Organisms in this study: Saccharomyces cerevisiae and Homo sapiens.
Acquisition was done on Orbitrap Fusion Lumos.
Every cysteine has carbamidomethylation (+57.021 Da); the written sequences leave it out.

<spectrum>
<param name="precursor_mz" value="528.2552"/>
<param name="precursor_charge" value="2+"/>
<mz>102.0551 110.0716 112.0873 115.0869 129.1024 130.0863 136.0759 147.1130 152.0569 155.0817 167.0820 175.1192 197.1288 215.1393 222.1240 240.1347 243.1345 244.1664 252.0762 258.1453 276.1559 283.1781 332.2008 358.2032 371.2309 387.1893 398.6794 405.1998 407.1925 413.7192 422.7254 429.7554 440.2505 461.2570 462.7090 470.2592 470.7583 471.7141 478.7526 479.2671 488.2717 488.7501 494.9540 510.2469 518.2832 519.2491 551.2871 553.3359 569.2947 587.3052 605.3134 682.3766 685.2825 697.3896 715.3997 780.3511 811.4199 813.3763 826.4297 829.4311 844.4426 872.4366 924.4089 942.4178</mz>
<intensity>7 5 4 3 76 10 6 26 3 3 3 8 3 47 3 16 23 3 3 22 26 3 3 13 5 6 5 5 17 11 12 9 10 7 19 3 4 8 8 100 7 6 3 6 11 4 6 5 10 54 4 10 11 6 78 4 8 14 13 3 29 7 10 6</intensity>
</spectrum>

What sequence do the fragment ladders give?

In neutral form, the 2+ precursor at m/z 528.2552 has a mass of 1054.496 Da.

y ladder as read from the C-terminus, with water plus a proton (19.018) as the base:
y1 147.1130: +128.0952 = K
y2 276.1559: +129.0429 = E
y3 405.1998: +129.0439 = E
y4 518.2832: +113.0834 = L/I
y5 685.2825: +166.9993 = S(+79.97)
y6 813.3763: +128.0938 = K
y7 942.4178: +129.0415 = E
MH+ minus the last y ion: 113.09 = L/I

From a start of one proton (1.007), the b ions read from the N-terminal end:
b2 243.1345: +242.1272 = a mass that would fit E + L/I, or K + N
b3 371.2309: +128.0964 = K
b(n) 780.3511: +409.1202 = a gap that this step does not resolve
End of the b ladder to MH+ - H2O: 257.14 = a mass that would fit E + K, or R + T

Sequence matched: LEKS[Phospho]LEEK (theoretical mass 1054.495 Da). The steps do not tell L from I, so the letters chosen there are not shown by the ladders.

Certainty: very high, 99%
Fragment ions:
- y(1), 147.1130
- y(2), 276.1559
- y(3), 405.1998
- y(4), 518.2832
- y(5), 685.2825
- y(6), 813.3763
- y(6)²⁺, 407.1925
- y(7), 942.4178
- y(7)²⁺, 471.7141
- b(2), 243.1345
- b(3), 371.2309
- b(6), 780.3511
- y(1)-H2O, 129.1024
- y(1)-NH3, 130.0863
- y(2)-H2O, 258.1453
- y(3)-H2O, 387.1893
- y(5)-H3PO4, 587.3052
- y(6)-H3PO4, 715.3997
- y(6)-H3PO4²⁺, 358.2032
- y(6)-NH3²⁺, 398.6794
- y(7)-H3PO4, 844.4426
- y(7)-H2O, 924.4089
- y(7)-H3PO4²⁺, 422.7254
- y(7)-H2O²⁺, 462.7090
- b(4)-H3PO4, 440.2505
- b(5)-H3PO4, 553.3359
- b(6)-H3PO4, 682.3766
- b(7)-H3PO4, 811.4199
- a(2), 215.1393
- precursor-H3PO4²⁺, 479.2671
- precursor-H2O²⁺, 519.2491
- immonium E, 102.0551